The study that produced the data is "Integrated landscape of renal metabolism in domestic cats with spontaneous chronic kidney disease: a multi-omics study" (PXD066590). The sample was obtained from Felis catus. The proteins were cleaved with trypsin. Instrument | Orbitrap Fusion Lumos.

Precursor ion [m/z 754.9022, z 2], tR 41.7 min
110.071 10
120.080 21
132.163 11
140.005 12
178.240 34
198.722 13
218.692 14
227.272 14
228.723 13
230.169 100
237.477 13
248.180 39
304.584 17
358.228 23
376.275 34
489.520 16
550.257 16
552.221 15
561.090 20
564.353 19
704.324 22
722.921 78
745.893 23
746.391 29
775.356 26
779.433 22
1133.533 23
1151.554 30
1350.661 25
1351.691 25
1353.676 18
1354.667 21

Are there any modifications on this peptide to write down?
Yes. The peptide carries the following: a TMT 6/10/11-plex tag on the N-terminus, carbamidomethylation on C3 and a TMT 6/10/11-plex tag on K9.

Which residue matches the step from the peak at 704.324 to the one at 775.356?
The interval measures 71.032 and matches alanine (A), residue mass 71.037.

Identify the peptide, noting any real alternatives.
[+229.1629]-QGC[+57.0215]EALMNK[+229.1629]
ID confidence: 99%
Could also be: nothing close

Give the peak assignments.
230.169 cleaved tag, 376.275 y1, 1151.554 y8, 746.391 p-NH3(2+), 775.356 b5, 1133.533 b8, 358.228 b1, 745.893 p-H2O(2+), 704.324 b4